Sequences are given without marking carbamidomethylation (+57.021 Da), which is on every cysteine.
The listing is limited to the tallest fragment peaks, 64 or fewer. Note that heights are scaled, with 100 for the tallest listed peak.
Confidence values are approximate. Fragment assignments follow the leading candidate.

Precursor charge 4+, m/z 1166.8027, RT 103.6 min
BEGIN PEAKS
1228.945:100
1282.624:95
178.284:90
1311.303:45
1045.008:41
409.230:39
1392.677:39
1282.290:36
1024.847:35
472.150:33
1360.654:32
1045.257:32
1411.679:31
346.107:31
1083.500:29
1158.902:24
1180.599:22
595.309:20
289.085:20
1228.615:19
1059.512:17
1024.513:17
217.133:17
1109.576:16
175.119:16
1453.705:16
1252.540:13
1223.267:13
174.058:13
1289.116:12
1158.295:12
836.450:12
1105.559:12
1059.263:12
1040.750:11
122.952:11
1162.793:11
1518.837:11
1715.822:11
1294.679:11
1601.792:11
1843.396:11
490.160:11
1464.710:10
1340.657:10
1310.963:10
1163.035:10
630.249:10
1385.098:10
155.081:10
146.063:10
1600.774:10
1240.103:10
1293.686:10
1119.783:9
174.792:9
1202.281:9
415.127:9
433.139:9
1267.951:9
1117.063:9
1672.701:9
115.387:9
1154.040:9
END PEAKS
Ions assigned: y1 = 175.119 | y3 = 409.230 | y4 = 595.309 | y7 = 836.450 | y10 = 1180.599 | y11 = 1293.686 | y12 = 1453.705 | y13 = 1600.774 | y18^2 = 1083.500 | y21^2 = 1240.103 | y26^3 = 1024.513 | y31^3 = 1228.615 | y33^3 = 1310.963 | b1 = 174.058 | b2 = 289.085 | b3 = 346.107 | b4 = 433.139 | b5 = 490.160 | b4-18 = 415.127 | b5-18 = 472.150 | a1 = 146.063 | y26^3 M+1 = 1024.847 | y11 M+1 = 1294.679
Proposed peptides:
1. (+42.01)-MDGSGPFSCPICLEPLREPVTLPCGHNFCLACLGALWPHR - very likely, 90%
Modified residues: acetylation on the N-terminus
Elemental formula: C204H311N57O57S6
Precursor mass error: +6.5 ppm
Matched intensity: 31%
From protein: E3 ubiquitin-protein ligase TRIM47 (TRIM47, Q96LD4)
Species: Homo sapiens

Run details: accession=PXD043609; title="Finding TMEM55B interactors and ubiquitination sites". The sample derives from Homo sapiens. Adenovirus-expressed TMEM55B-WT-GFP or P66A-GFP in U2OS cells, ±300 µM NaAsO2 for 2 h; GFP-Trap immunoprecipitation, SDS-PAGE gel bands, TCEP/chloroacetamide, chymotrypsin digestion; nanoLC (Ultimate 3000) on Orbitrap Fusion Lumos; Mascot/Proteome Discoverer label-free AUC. Conditions of this sample: strain: U2OS; material: cells; genotype: overexpression of TMEM55B-GFP; extract: GFP immunoprecipitation, gel bands. The mass spectrometer used was Orbitrap Fusion Lumos, with HCD as the fragmentation method.